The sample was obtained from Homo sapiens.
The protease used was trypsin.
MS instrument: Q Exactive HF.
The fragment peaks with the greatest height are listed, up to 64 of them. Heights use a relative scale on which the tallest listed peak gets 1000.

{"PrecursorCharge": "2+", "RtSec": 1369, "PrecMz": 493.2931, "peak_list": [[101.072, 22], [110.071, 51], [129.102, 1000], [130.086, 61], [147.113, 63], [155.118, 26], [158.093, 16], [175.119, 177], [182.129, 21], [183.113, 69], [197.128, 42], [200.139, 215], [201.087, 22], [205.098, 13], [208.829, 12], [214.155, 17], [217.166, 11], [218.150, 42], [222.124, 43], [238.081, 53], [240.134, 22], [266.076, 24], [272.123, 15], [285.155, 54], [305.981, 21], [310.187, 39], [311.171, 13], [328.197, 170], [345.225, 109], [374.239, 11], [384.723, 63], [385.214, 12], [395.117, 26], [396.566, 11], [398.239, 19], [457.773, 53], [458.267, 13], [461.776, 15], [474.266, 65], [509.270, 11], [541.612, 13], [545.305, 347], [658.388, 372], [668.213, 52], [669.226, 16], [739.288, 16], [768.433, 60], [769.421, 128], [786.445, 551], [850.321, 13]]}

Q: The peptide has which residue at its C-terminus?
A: Residue: arginine (R).

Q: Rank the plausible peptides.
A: AKQIAEAVR [almost certain, 99%]

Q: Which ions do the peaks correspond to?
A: 101.072 is Q immonium; 158.093 is y1-NH3; 175.119 is y1; 182.129 is b2-H2O; 183.113 is b2-NH3; 200.139 is b2; 201.087 is internal AE; 272.123 is internal AEA; 310.187 is b3-H2O; 311.171 is b3-NH3; 328.197 is b3; 345.225 is y3; 384.723 is y7-H2O++; 385.214 is y7-NH3++; 457.773 is y8++; 474.266 is y4; 545.305 is y5; 658.388 is y6; 768.433 is y7-H2O; 769.421 is y7-NH3; 786.445 is y7

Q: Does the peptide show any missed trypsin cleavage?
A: Missed sites: 1, after K2.